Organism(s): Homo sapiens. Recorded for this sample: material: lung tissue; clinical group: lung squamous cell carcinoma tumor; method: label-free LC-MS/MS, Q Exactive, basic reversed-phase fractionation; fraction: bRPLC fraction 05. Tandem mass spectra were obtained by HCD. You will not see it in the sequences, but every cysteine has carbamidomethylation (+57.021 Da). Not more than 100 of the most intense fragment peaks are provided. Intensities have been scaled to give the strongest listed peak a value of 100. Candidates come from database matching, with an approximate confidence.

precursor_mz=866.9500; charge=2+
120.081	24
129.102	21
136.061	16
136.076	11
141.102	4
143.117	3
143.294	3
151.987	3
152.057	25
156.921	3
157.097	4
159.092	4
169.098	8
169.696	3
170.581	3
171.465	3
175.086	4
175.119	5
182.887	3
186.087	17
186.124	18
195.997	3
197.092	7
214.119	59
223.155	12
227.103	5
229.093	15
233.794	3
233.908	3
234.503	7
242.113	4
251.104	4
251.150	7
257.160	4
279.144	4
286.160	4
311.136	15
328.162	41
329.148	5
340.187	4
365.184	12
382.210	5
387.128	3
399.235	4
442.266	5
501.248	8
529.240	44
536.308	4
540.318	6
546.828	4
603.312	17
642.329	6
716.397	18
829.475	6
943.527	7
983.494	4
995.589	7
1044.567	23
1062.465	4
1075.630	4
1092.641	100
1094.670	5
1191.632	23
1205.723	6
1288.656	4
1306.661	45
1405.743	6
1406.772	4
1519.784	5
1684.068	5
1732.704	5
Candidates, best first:
1. VNNVDFTNIIREEAV, 99%
Formula: C75H121N21O26
Monoisotopic mass: 1731.8792 Da
Precursor error: +3.6 ppm
Share of listed intensity explained: 44%
Cleavages seen: 9 of 14
Taxon: Homo sapiens
Order taken from the database: V1-N2, R11-V15
Annotation: y5 (603.312); y6 (716.397); y7 (829.475); y8 (943.527); y9 (1044.567); y10 (1191.632); y11 (1306.661); y12 (1405.743); y13 (1519.784); b2 (214.119); b3 (328.162); y11-H2O (1288.656); b2-NH3 (197.092); b3-NH3 (311.136); a2 (186.124); internal NN (229.093); internal NVD (329.148); internal IRE (399.235); internal TNII (442.266); Imm-F (120.081)